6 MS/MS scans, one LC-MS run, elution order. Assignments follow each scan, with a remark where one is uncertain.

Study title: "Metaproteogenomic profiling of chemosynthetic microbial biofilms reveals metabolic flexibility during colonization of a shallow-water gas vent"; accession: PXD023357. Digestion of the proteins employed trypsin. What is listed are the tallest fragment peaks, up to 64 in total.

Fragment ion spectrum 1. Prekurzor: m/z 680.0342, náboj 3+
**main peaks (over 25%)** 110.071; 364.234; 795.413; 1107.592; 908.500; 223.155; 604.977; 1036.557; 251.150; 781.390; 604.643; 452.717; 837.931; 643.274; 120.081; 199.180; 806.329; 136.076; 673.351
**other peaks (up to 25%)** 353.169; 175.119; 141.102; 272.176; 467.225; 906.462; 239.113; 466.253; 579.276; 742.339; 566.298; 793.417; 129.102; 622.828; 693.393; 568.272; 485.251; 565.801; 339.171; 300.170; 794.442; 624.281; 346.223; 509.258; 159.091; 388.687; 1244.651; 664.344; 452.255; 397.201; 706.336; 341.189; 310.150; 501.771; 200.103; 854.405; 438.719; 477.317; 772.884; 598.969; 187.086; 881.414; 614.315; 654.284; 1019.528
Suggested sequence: KPKEPSILAEISGIVSFGK + a calcium ion in place of two protons (+37.947 Da) (site open) - very low, 25%
Observed mass: 2037.081 Da
Fragment matches: imm(F) = 120.081, y1-H2O = 129.102, b6(2+) = 353.169, b8(2+) = 466.253, b9(2+) = 501.771, b10(2+) = 566.298, b11-NH3(2+) = 614.315, b11(2+) = 622.828, y8 = 794.442, y10-NH3 = 1019.528, y10 = 1036.557, y11 = 1107.592, b11 = 1244.651

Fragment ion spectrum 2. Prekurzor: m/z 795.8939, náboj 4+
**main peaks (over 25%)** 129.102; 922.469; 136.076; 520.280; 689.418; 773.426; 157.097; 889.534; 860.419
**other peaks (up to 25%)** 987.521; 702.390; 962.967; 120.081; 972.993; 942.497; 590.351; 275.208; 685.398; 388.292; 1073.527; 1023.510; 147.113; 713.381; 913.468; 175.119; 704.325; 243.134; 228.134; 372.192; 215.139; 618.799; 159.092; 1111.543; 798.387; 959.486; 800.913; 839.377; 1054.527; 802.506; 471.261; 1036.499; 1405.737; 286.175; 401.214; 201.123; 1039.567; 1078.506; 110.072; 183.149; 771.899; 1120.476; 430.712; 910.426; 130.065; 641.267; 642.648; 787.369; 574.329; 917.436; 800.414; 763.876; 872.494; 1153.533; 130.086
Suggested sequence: GVAEEDIMINYTPFGHADW[Oxidation]QSIVSDIKK picked at isotope +1 - high, 95%; GVAEEDIMINYTPFGH[Oxidation]ADWQSIVSDIKK picked at isotope +1 - very low, 5%
Share of listed intensity explained: 51%; Backbone bonds with an ion: 16 of 27; Observed mass: 3179.546 Da (M+1 peak)
Fragment matches under the best match: imm(H) = 110.072, imm(F) = 120.081, a2 = 129.102, y1-NH3 = 130.086, imm(Y) = 136.076, y1 = 147.113, b2 = 157.097, imm(W) = 159.092, internal SI = 201.123, b3 = 228.134, y2 = 275.208, y3 = 388.292, y5 = 590.351, y6 = 689.418, y13(2+) = 771.899, y14(2+) = 800.414, y14(2+) iso1 = 800.913, y7 = 802.506, y8 = 889.534, y16-H2O(2+) = 913.468, y16(2+) = 922.469, y17(2+) = 972.993, y18(2+) = 1054.527, y19(2+) = 1111.543, y12 = 1405.737

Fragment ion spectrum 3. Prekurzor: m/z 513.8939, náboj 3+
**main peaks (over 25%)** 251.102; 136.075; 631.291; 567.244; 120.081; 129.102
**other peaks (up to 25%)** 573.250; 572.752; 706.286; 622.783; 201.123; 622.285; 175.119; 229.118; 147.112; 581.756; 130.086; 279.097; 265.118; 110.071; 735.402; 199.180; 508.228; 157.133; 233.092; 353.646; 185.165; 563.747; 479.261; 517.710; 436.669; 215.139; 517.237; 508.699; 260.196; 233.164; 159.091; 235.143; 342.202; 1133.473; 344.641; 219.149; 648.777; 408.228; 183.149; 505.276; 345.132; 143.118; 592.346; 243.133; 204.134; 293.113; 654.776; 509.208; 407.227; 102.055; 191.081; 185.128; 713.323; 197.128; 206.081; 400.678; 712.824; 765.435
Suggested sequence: unidentified
Observed mass: 1538.660 Da

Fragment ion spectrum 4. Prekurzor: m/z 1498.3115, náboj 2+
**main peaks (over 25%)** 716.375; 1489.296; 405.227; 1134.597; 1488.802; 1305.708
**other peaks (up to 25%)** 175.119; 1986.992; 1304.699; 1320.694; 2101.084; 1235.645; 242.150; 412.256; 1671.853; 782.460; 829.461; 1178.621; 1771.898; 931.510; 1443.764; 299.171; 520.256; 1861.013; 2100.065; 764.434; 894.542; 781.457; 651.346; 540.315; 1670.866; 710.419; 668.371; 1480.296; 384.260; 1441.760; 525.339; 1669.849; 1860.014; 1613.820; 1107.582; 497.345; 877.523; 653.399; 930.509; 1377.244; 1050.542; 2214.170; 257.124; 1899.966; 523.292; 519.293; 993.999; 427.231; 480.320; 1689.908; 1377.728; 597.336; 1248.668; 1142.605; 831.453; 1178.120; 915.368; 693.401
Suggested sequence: GALIGINAAILSQTGGN[Deamidated]HGIGFTIPVDMVR picked at isotope +2 - moderate, 80%; GALIGINAAILSQ[Deamidated]TGGNHGIGFTIPVDMVR picked at isotope +2 - very low, 5%
Observed mass: 2994.608 Da (M+2 peak)
Fragment matches under the best match: y1 = 175.119, b3 = 242.150, internal NAA = 257.124, internal INA = 299.171, a5 = 384.260, y3 = 405.227, b5 = 412.256, a6 = 497.345, y4 = 520.256, b6 = 525.339, b8-NH3 = 693.401, b8 = 710.419, y6 = 716.375, b9-NH3 = 764.434, b9 = 781.457, b9 iso1 = 782.460, y7 = 829.461, b10-NH3 = 877.523, b10 = 894.542, y8 = 930.509, y8 iso1 = 931.510, y19(2+) = 993.999, y20(2+) = 1050.542, y10 = 1134.597, y22(2+) = 1142.605, y23(2+) = 1178.120, y23(2+) iso1 = 1178.621, y12 = 1304.699, y12 iso1 = 1305.708, y13 = 1441.760, p-NH3(2+) = 1488.802, p-NH3(2+) iso1 = 1489.296, y15 = 1613.820, b18-H2O = 1671.853, b18 = 1689.908, y17 = 1771.898, b20 = 1860.014, b20 iso1 = 1861.013, y18 = 1899.966, y19 = 1986.992, y20 = 2100.065, y20 iso1 = 2101.084

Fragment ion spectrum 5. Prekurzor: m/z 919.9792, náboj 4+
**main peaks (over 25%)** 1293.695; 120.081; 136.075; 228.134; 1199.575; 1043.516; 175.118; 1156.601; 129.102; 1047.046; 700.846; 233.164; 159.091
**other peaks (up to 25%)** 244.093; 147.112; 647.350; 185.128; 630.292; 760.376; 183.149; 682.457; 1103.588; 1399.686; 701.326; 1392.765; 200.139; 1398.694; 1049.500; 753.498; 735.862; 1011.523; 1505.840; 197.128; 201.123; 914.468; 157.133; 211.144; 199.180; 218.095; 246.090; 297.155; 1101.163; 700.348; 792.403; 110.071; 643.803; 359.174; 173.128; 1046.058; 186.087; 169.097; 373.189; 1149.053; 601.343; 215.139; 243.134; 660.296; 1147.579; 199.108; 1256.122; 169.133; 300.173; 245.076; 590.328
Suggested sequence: AIRPFPTNEIN[Deamidated]EALAGSEC[Carbamidomethyl]VIVPEHNIIGWLSK picked at isotope +1 - very low, 30%; AIRPFPTN[Deamidated]EINEALAGSEC[Carbamidomethyl]VIVPEHNIIGWLSK picked at isotope +1 - very low, 20%; AIRPFPTNEINEALAGSEC[Carbamidomethyl]VIVPEHNIIGWLSK picked at isotope +2 - very low, 10%
Observed mass: 3675.888 Da (M+1 peak)
Fragment matches under the best match: imm(H) = 110.071, imm(F) = 120.081, y1-H2O = 129.102, y1 = 147.112, a2 = 157.133, imm(W) = 159.091, b2 = 185.128, internal C[Carbamidomethyl]VI = 373.189, y5 = 590.328, y11(2+) = 647.350, y11 = 1293.695, y12 = 1392.765, y13 = 1505.840

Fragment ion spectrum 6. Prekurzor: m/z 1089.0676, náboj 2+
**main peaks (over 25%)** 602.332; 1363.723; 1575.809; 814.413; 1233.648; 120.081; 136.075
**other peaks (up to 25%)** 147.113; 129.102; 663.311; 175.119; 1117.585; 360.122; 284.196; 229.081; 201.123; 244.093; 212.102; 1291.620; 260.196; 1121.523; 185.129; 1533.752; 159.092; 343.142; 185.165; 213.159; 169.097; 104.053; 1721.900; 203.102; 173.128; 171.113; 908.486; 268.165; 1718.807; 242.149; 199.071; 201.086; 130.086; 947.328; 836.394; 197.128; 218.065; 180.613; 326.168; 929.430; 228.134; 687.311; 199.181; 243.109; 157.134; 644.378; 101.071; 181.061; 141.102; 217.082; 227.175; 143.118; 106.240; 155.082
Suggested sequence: IGLVNFLEGIGIDPDPNMIK + a sodium ion in place of a proton (+21.982 Da) (site open) - low, 40%
Observed mass: 2176.121 Da
Fragment matches: imm(M) = 104.053, imm(F) = 120.081, y1-H2O = 129.102, y1-NH3 = 130.086, a2 = 143.118, y1 = 147.113, b2 = 171.113, internal LV-CO = 185.165, internal PN = 212.102, internal LV = 213.159, internal GIG = 228.134, y2 = 260.196, b3 = 284.196, internal PNM = 343.142, y5 = 602.332, b6 = 644.378, y7 = 814.413, y10 = 1121.523, y12 = 1291.620, b13 = 1363.723, y14 = 1533.752, b15 = 1575.809